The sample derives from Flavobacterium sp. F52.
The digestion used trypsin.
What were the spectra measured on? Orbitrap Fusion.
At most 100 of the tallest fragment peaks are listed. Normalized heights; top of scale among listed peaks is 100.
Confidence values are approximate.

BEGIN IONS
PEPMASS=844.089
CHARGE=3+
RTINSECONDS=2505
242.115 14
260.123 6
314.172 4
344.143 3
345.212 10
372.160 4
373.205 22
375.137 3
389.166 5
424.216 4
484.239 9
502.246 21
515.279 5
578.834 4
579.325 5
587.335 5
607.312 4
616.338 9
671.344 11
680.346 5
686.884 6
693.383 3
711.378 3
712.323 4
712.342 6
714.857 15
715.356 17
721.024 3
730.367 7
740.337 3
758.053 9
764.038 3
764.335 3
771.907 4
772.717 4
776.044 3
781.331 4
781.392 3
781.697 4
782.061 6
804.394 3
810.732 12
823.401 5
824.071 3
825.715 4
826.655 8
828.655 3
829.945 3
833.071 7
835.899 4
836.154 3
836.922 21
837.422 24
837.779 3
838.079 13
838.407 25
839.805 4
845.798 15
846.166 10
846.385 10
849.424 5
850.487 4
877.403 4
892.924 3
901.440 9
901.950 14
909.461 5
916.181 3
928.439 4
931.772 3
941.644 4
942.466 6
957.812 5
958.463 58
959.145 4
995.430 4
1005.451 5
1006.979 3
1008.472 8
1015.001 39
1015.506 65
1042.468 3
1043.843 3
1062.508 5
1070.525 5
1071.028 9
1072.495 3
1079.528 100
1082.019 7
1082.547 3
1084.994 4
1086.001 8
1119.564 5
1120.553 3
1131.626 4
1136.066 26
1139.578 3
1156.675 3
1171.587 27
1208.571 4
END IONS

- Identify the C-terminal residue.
  R = arginine.

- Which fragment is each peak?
  1079.528 y17++; 1015.506 y16++ isotope; 958.463 y15++; 1015.001 y16++; 1171.587 y19++; 1136.066 y18++; 838.407 p-NH3+++; 837.422 y13++ isotope; 373.205 b4; 502.246 b5; 836.922 y13++; 715.356 y11++ isotope; 714.857 y11++; 901.950 y14++ isotope; 242.115 b3-H2O; 838.079 p-H2O+++; 671.344 y10++; 345.212 a4; 1071.028 y17-H2O++ isotope; 484.239 b5-H2O; 901.440 y14++; 260.123 b3; 712.342 b7-NH3; 1070.525 y17-H2O++; 579.325 y4; 314.172 AIE internal; 607.312 y9++; 781.392 y19+++; 892.924 y14-NH3++

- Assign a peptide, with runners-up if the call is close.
  TSAIELNEMLSQTFKEEQIYR
How sure: very strong
Runners-up: -